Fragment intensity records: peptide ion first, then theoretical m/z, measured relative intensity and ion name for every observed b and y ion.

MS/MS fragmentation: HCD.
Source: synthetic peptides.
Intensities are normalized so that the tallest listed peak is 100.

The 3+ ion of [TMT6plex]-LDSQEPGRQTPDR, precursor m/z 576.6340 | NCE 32
175.12/61 <y1>
343.25/5 <b1>
387.20/5 <y3>
458.28/30 <b2>
463.74/98 <y8^2>
488.25/5 <y4>
545.31/7 <b3>
556.80/9 <b8^2>
616.30/7 <y5>
620.83/2 <b9^2>
635.81/48 <y11^2>
671.35/11 <b10^2>
673.37/18 <b4>
693.32/7 <y12^2>
777.39/100 <b12^2>
802.41/52 <b5>

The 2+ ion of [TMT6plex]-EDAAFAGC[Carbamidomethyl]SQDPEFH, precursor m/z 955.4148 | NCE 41
156.08/100 <y1>
303.15/34 <y2>
359.21/14 <b1>
432.19/4 <y3>
474.24/56 <b2>
529.24/12 <y4>
545.28/34 <b3>
616.31/54 <b4>
763.38/35 <b5>
834.42/15 <b6>
891.44/11 <b7>
1051.47/3 <b8>
1138.50/1 <b9>
1381.59/3 <b11>

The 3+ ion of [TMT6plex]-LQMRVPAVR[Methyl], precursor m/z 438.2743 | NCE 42
189.13/100 <y1>
228.65/9 <y4^2>
288.20/8 <y2>
343.25/45 <b1>
359.24/19 <y3>
379.73/20 <b4^2>
421.76/3 <y7^2>
429.27/6 <b5^2>
456.29/75 <y4>
471.31/62 <b2>
477.79/6 <b6^2>
513.31/6 <b7^2>
555.36/15 <y5>
602.35/16 <b3>
842.50/6 <y7>

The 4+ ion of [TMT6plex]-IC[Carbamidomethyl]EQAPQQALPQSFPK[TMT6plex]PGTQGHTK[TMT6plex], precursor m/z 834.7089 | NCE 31
376.28/3 <y1>
477.32/2 <y2>
527.80/1 <y8^2>
632.33/2 <b3>
656.71/32 <y14^3>
671.40/2 <y4>
694.40/5 <y15^3>
754.95/19 <y10^2>
760.39/8 <b4>
799.46/3 <y5>
828.49/6 <y11^2>
831.42/55 <b5>
872.00/10 <y12^2>
936.03/3 <y13^2>
984.56/100 <y14^2>
1041.10/8 <y15^2>
1054.58/8 <y8>
1056.53/8 <b7>
1076.62/4 <y16^2>
1140.65/1 <y17^2>
1141.62/1 <b16^2>
1184.59/3 <b8>
1255.63/7 <b9>
1368.71/12 <b10>
1508.89/2 <y10>

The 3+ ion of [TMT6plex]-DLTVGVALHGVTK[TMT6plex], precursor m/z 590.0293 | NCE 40
345.20/16 <b1>
376.28/42 <y1>
385.74/28 <y5^2>
458.28/14 <b2>
477.32/51 <y2>
559.33/33 <b3>
568.34/4 <b9^2>
576.39/23 <y3>
596.85/4 <b10^2>
633.41/100 <y4>
658.40/24 <b4>
715.42/94 <b5>
770.47/24 <y5>
814.49/52 <b6>
883.56/4 <y6>
885.52/67 <b7>
954.59/3 <y7>
998.61/18 <b8>

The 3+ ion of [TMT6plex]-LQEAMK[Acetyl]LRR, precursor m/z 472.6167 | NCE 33
175.12/77 <y1>
343.25/47 <b1>
408.75/96 <y6^2>
444.30/58 <y3>
471.31/39 <b2>
537.30/19 <y8^2>
600.36/100 <b3>
614.41/17 <y4>
621.37/82 <b8^2>
671.39/61 <b4>
802.43/17 <b5>

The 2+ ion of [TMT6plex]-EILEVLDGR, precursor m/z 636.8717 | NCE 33
175.12/4 <y1>
232.14/100 <y2>
347.17/2 <y3>
359.21/18 <b1>
460.25/2 <y4>
472.30/13 <b2>
559.32/10 <y5>
585.38/12 <b3>
688.36/4 <y6>
714.42/30 <b4>
801.45/8 <y7>
813.49/22 <b5>
914.53/10 <y8>
926.58/10 <b6>
1041.60/56 <b7>
1098.62/3 <b8>

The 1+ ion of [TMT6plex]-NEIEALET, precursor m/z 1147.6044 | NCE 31
344.21/14 <b1>
473.26/70 <b2>
586.34/44 <b3>
715.38/100 <b4>
786.42/97 <b5>
899.50/56 <b6>
1028.55/45 <b7>

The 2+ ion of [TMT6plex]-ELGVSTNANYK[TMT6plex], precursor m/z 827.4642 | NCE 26
359.21/91 <b1>
376.28/72 <y1>
472.30/66 <b2>
529.32/46 <b3>
539.34/35 <y2>
628.39/88 <b4>
648.36/7 <y10^2>
653.38/32 <y3>
715.42/28 <b5>
724.42/25 <y4>
930.51/25 <b7>
939.51/31 <y6>
1001.55/23 <b8>
1026.54/100 <y7>
1115.59/31 <b9>
1125.61/22 <y8>
1182.63/64 <y9>
1278.65/38 <b10>
1295.72/51 <y10>

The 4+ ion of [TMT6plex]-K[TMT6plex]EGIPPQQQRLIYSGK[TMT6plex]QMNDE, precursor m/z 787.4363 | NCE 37
148.06/7 <y1>
263.09/4 <y2>
294.22/4 <b1^2>
358.74/20 <b2^2>
377.13/3 <y3>
387.25/77 <b3^2>
443.79/100 <b4^2>
492.32/9 <b5^2>
540.99/5 <b10^3>
587.43/5 <b1>
604.87/14 <b7^2>
616.38/4 <b12^3>
668.90/8 <b8^2>
670.73/4 <b13^3>
732.93/6 <b9^2>
754.39/51 <y17^3>
773.49/25 <b3>
837.84/5 <b16^3>
867.52/7 <b11^2>
880.52/7 <b17^3>
886.58/36 <b4>
1050.51/7 <y7>
1082.55/31 <y16^2>
1131.08/57 <y17^2>
1137.54/9 <y8>
1216.13/5 <y19^2>
1300.60/9 <y9>